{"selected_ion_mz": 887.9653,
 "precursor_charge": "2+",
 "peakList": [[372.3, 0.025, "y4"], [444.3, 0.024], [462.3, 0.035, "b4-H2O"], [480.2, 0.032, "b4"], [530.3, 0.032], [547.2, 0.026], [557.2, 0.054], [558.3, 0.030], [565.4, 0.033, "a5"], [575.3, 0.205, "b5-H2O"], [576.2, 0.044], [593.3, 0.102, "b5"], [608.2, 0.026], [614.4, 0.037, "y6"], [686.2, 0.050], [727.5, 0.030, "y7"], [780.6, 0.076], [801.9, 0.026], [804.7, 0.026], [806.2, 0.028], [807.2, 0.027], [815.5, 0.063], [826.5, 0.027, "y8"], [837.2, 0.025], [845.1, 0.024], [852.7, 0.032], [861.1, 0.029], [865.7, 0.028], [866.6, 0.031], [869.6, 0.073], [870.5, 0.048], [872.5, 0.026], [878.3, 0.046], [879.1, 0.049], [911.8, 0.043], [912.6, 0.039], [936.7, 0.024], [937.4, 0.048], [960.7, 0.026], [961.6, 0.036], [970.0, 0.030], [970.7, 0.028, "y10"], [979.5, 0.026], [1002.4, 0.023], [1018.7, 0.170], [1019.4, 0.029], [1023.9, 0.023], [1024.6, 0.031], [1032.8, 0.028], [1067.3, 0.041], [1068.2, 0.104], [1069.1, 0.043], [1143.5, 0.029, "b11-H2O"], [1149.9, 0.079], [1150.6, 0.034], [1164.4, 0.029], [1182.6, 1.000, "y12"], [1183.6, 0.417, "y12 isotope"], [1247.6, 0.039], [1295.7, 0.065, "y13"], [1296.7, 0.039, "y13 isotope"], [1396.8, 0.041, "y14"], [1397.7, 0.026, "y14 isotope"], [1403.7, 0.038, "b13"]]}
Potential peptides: {"SQYTLPDGSVIEIGPAK": "99%"}
Mods: none | Precursor mass error: +0.7 ppm | Cleavages seen: 8 of 16 | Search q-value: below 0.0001 | Precursor neutral mass: 1773.916 Da

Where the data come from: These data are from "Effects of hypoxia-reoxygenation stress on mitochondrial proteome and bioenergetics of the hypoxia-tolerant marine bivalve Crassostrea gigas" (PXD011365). Origin (species): Magallana gigas. Recorded for this sample: material: gill mitochondria; extract: phosphoprotein-enriched mitochondrial proteins. Protein digestion was performed with trypsin. MS2 resolution: low (0.5 m/z tolerance).